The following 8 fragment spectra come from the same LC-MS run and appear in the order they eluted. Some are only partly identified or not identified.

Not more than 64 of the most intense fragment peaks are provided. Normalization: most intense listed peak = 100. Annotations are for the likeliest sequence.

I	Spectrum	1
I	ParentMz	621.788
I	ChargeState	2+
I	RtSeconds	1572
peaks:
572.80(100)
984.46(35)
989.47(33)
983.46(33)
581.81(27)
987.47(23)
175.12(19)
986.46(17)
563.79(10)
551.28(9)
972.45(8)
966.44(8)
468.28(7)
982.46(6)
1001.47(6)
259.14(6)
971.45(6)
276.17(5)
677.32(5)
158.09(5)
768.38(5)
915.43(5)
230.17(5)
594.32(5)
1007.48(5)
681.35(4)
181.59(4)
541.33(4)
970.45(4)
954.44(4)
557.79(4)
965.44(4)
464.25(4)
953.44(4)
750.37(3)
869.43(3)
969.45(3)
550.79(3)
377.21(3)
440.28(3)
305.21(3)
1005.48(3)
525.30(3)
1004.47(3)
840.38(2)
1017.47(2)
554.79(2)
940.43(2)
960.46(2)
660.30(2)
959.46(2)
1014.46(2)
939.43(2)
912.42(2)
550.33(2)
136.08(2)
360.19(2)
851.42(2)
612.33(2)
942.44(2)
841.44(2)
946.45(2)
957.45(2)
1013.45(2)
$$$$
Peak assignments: 175.12 = y(1) +R, 276.17 = y(2) +T, 377.21 = y(3) +T, 464.25 = y(4) +S, 551.28 = y(5) +S, 468.28 = b(1) +[+304.2071]-Y, 525.30 = b(2) +G, 158.09 = y(1)-NH3, 259.14 = y(2)-NH3, 360.19 = y(3)-NH3, 677.32 = y(7)-H3PO4, 594.32 = b(3)-H3PO4, 681.35 = b(4)-H3PO4, 768.38 = b(5)-H3PO4, 869.43 = b(6)-H3PO4, 440.28 = a(1), 572.80 = parent-H3PO4++, 136.08 = immonium Y, 305.21 = whole tag
Putative IDs:
- [+304.2071]-YGS[+79.9663]SSTTR 0.85
- [+304.2071]-YGSS[+79.9663]STTR 0.10
These differ only in where the modification sits.
Elemental formula: C42[13C]7H81N12[15N]2O21P; Protein match: Polyadenylate-binding protein-interacting protein 1, putative (PF3D7_1107300, Q8IIS9); Order taken from the database: none

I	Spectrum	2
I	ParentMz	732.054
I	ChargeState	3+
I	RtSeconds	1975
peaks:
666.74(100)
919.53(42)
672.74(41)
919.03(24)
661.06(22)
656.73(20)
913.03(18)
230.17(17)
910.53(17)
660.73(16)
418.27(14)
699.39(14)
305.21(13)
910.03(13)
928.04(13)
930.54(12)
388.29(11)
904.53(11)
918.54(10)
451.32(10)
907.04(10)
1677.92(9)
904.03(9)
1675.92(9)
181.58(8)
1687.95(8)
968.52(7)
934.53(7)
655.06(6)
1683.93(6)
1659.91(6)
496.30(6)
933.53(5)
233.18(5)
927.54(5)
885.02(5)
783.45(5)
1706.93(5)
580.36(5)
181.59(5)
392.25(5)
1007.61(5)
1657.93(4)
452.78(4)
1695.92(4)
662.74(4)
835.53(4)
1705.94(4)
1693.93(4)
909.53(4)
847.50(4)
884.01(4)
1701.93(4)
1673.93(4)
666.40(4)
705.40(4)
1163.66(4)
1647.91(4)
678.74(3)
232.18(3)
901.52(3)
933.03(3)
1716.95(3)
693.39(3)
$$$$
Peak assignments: 451.32 = y(1) +K[+304.2071], 580.36 = y(2) +E, 835.53 = y(4) +VR, 418.27 = y(4)++, 392.25 = b(1) +[+304.2071]-S, 452.78 = y(5)-H3PO4++, 496.30 = y(6)-H3PO4++, 1007.61 = b(4)-H3PO4, 699.39 = parent-H3PO4+++, 305.21 = whole tag
Putative IDs:
- [+304.2071]-SNK[+304.2071]S[+79.9663]SS[+79.9663]VREK[+304.2071] 0.80
- other 0.20

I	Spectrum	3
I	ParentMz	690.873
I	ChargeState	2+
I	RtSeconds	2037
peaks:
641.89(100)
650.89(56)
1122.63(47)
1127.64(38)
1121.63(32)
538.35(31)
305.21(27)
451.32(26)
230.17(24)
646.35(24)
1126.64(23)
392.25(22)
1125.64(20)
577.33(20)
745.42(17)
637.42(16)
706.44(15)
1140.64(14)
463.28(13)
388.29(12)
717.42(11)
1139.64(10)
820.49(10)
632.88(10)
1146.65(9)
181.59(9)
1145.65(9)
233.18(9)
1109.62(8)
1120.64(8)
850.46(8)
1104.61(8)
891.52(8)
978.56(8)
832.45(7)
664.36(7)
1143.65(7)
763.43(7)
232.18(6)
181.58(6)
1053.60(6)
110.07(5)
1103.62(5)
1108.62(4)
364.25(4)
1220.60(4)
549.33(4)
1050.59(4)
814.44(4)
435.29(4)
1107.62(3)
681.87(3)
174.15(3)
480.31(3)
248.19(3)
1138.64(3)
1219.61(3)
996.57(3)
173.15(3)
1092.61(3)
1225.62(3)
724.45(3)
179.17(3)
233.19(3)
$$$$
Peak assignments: 451.32 = y(1) +K[+304.2071], 538.35 = y(2) +S, 637.42 = y(3) +V, 392.25 = b(1) +[+304.2071]-S, 463.28 = b(2) +A, 577.33 = b(3) +N, 706.44 = y(4)-H3PO4, 820.49 = y(5)-H3PO4, 891.52 = y(6)-H3PO4, 646.35 = b(4)-H3PO4, 745.42 = b(5)-H3PO4, 832.45 = b(6)-H3PO4, 364.25 = a(1), 435.29 = a(2), 549.33 = a(3), 641.89 = parent-H3PO4++, 681.87 = parent-H2O++, 305.21 = whole tag
Putative IDs:
- [+304.2071]-SANS[+79.9663]VSK[+304.2071] 0.95
Elemental formula: C43[13C]14H100N11[15N]4O21P; Protein match: TFIIS N-terminal domain-containing protein (PF3D7_0905800, Q8I391); Order taken from the database: none

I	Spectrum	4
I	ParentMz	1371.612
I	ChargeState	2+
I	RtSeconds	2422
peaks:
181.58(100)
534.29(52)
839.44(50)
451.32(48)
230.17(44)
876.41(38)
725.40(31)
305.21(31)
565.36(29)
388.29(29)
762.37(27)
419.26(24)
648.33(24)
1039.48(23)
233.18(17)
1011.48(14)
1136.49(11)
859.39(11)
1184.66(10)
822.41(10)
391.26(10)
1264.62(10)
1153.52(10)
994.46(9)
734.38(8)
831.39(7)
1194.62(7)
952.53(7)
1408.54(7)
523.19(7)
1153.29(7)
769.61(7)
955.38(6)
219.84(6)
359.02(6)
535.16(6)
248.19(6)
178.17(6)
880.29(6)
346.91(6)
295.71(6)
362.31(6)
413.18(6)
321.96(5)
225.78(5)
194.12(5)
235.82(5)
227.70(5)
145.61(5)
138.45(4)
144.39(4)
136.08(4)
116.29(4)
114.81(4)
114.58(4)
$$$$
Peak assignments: 451.32 = y(1) +K[+304.2071], 565.36 = y(2) +N, 725.40 = y(3) +C[+57.0215], 839.44 = y(4) +N, 952.53 = y(5) +I, 1194.62 = y(7) +QN, 419.26 = b(1) +[+304.2071]-N, 534.29 = b(2) +D, 648.33 = b(3) +N, 762.37 = b(4) +N, 876.41 = b(5) +N, 1039.48 = b(6) +Y, 1153.52 = b(7) +N, 822.41 = y(4)-NH3, 859.39 = b(5)-NH3, 1136.49 = b(7)-NH3, 391.26 = a(1), 734.38 = a(4), 1011.48 = a(6), 136.08 = immonium Y, 305.21 = whole tag
Putative IDs:
- [+304.2071]-NDNNNYNNS[+79.9663]NQNINC[+57.0215]NK[+304.2071] 0.99
Elemental formula: C94[13C]14H171N32[15N]4O43PS; Protein match: Uncharacterized protein (PF3D7_0930800, C0H577); Order taken from the database: N8-N10, Q11-N12

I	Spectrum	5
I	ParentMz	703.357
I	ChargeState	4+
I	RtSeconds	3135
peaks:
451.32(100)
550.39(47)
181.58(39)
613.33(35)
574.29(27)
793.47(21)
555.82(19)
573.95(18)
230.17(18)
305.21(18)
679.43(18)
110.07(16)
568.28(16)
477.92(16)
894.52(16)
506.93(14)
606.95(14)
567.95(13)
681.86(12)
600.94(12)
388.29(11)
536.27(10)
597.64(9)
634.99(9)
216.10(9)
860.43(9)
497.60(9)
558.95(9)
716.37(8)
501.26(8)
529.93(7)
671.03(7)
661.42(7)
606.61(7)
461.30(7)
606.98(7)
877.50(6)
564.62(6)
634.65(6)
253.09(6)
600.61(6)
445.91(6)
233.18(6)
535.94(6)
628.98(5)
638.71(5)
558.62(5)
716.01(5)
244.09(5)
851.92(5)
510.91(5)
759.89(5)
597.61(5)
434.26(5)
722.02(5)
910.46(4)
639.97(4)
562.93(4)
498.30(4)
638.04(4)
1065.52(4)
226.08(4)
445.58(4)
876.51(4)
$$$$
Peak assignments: 451.32 = y(1) +K[+304.2071], 550.39 = y(2) +V, 679.43 = y(3) +E, 793.47 = y(4) +N, 894.52 = y(5) +T, 434.26 = b(1) +[+304.2071]-E, 498.30 = b(3)++ +K[+304.2071]E, 555.82 = b(4)++ +D, 613.33 = b(5)++ +D, 681.86 = b(6)++ +H, 606.61 = b(10)+++, 661.42 = y(3)-H2O, 876.51 = y(5)-H2O, 877.50 = y(5)-NH3, 716.37 = b(7)-H3PO4++, 759.89 = b(8)-H3PO4++, 860.43 = b(10)-H3PO4++, 216.10 = internal TN, 226.08 = internal NE-H2O, 244.09 = internal NE, 253.09 = internal DH, 110.07 = immonium H, 305.21 = whole tag, 606.95 = b(10)+++ 13C
Putative IDs:
- [+304.2071]-EK[+304.2071]EDDHS[+79.9663]SSNVTNEVK[+304.2071] 0.85
- [+304.2071]-EK[+304.2071]EDDHSS[+79.9663]SNVTNEVK[+304.2071] 0.10
These differ only in where the modification sits.
Elemental formula: C96[13C]21H192N25[15N]6O45P; Protein match: Uncharacterized protein (PF3D7_1459400, Q8IKN7); Order taken from the database: K2-E3, S7-N10

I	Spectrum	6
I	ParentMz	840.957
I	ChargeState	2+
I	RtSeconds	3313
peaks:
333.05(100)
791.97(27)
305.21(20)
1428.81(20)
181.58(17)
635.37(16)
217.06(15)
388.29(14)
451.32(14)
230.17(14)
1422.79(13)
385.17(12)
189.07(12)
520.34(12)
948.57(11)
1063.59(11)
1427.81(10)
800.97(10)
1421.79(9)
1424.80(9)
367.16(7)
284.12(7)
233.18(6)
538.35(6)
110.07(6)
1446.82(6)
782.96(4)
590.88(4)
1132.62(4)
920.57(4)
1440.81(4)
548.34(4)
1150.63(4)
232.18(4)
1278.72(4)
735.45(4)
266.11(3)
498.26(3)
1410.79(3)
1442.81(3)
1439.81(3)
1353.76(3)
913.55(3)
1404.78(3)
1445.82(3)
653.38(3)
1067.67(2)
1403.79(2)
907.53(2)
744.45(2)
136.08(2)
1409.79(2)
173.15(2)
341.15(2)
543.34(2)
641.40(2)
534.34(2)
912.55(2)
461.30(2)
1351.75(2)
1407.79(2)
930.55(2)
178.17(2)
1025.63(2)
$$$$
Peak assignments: 451.32 = y(1) +K[+304.2071], 1278.72 = y(5), 948.57 = b(6), 1063.59 = b(7) +D, 520.34 = y(2)-H3PO4, 635.37 = y(3)-H3PO4, 1067.67 = y(4)-H3PO4, 534.34 = y(4)-H3PO4++, 590.88 = y(5)-H3PO4++, 641.40 = y(6)-H3PO4++, 735.45 = y(8)-H3PO4++, 284.12 = b(3)-H2O, 385.17 = b(4)-H2O, 498.26 = b(5)-H2O, 930.55 = b(6)-H2O, 1132.62 = b(8)-H3PO4, 920.57 = a(6), 791.97 = parent-H3PO4++, 305.21 = whole tag
Putative IDs:
- [+42.0106]-ASTTLK[+304.2071]DS[+79.9663]K[+304.2071] 0.99
Elemental formula: C57[13C]14H124N13[15N]4O26P; Protein match: Uncharacterized protein (PF3D7_1449600, Q8IKX9); Order taken from the database: A1-T4, L5-K6

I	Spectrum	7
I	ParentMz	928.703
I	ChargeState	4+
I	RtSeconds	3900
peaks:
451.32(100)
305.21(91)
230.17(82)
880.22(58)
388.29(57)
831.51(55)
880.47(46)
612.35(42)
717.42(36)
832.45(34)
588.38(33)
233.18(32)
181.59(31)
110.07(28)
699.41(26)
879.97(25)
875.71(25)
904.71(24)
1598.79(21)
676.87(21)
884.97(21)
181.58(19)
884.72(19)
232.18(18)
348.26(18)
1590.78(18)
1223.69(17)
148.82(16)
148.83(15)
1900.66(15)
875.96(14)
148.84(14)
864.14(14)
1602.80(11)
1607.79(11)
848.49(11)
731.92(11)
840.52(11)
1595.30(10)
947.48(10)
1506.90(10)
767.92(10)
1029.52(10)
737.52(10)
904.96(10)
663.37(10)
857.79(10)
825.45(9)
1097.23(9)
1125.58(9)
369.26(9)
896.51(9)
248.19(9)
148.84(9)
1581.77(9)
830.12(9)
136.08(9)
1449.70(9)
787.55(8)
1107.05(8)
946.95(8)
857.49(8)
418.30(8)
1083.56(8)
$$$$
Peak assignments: 451.32 = y(1) +K[+304.2071], 588.38 = y(2) +H, 717.42 = y(3) +E, 832.45 = y(4) +D, 737.52 = b(1) +[+304.2071]-K[+304.2071], 369.26 = b(1)++, 1223.69 = b(5), 612.35 = b(5)++, 676.87 = b(6)++ +E, 699.41 = y(3)-H2O, 767.92 = b(8)-H3PO4++, 946.95 = b(10)-NH3++, 110.07 = immonium H, 136.08 = immonium Y, 305.21 = whole tag
Putative IDs:
- [+304.2071]-K[+304.2071]QNEDEIS[+79.9663]NYENK[+304.2071]T[+79.9663]NDEHK[+304.2071] 0.65
- [+304.2071]-K[+304.2071]QNEDEIS[+79.9663]NY[+79.9663]ENK[+304.2071]TNDEHK[+304.2071] 0.25
These differ only in where the modification sits.
Protein match: peptidylprolyl isomerase (PF3D7_0812500, Q8IAW1)

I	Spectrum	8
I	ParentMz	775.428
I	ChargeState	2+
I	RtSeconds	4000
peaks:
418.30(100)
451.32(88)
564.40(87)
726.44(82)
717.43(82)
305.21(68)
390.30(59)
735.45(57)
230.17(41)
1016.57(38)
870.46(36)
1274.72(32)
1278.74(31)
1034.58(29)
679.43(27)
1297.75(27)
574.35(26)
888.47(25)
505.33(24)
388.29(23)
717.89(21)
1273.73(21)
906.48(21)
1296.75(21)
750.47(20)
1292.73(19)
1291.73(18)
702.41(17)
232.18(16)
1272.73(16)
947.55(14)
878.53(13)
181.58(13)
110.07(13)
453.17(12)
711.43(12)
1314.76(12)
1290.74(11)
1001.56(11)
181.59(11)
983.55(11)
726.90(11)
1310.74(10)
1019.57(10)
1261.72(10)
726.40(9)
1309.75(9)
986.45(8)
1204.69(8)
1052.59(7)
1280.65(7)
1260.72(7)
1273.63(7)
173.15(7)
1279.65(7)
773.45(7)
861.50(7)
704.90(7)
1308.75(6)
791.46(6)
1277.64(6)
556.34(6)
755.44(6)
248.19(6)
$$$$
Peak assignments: 451.32 = y(1) +K[+304.2071], 564.40 = y(2) +I, 679.43 = y(3) +D, 750.47 = y(4) +A, 878.53 = y(5) +Q, 418.30 = b(1) +[+304.2071]-I, 505.33 = b(2) +S, 986.45 = b(6), 861.50 = y(5)-NH3, 947.55 = y(6)-H3PO4, 1034.58 = y(7)-H3PO4, 574.35 = b(3)-H3PO4, 702.41 = b(4)-H3PO4, 773.45 = b(5)-H3PO4, 888.47 = b(6)-H3PO4, 1001.56 = b(7)-H3PO4, 390.30 = a(1), 726.44 = parent-H3PO4++, 305.21 = whole tag
Putative IDs:
- [+304.2071]-ISS[+79.9663]QADIK[+304.2071] 0.99
Elemental formula: C52[13C]14H115N12[15N]4O23P; Protein match: serine--tRNA ligase (PF3D7_0717700, Q8IBS3); Order taken from the database: none

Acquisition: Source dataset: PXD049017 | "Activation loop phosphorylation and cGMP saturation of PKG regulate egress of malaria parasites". Biological source: Plasmodium falciparum 3D7. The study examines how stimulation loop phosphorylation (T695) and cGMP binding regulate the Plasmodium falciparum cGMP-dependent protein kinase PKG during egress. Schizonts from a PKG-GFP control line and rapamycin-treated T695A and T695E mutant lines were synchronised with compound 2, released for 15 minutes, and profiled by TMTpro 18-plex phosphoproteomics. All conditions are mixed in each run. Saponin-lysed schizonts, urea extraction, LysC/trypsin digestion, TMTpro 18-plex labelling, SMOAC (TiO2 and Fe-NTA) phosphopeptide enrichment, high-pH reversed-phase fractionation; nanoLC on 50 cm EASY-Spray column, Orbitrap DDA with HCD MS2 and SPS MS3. The digest was prepared with trypsin. Fragmentation was carried out by HCD, with Orbitrap Eclipse as the instrument.